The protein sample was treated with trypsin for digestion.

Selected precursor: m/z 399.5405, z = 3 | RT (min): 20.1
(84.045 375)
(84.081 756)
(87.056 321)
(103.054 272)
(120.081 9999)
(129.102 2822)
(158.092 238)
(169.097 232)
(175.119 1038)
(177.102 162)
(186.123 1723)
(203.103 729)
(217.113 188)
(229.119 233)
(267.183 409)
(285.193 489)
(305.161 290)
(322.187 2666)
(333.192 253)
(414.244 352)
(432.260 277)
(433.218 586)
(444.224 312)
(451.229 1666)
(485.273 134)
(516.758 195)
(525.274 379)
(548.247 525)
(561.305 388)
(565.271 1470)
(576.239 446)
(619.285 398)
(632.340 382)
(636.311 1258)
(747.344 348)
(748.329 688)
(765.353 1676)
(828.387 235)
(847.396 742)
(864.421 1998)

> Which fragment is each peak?
175.119 y_1 +R, 322.187 y_2 +F, 451.229 y_3 +E, 565.271 y_4 +N, 636.311 y_5 +A, 765.353 y_6 +E, 864.421 y_7 +V, 525.274 y_9(2+) +GK, 333.192 b_3 +FGK, 432.260 b_4 +V, 561.305 b_5 +E, 632.340 b_6 +A, 158.092 y_1-NH3, 305.161 y_2-NH3, 433.218 y_3-H2O, 217.113 y_3-H2O(2+), 548.247 y_4-NH3, 619.285 y_5-NH3, 747.344 y_6-H2O, 748.329 y_6-NH3, 847.396 y_7-NH3, 516.758 y_9-NH3(2+), 177.102 a_2, 186.123 int. GK, 229.119 int. VE, 285.193 int. GKV, 84.045 imm(E-H2O), 84.081 imm(K-NH3), 87.056 imm(N), 120.081 imm(F)

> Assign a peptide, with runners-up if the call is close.
FGKVEANEFR (prob. 99%)

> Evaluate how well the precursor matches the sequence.
Calculated m/z: 399.5401; error: +0.9 ppm.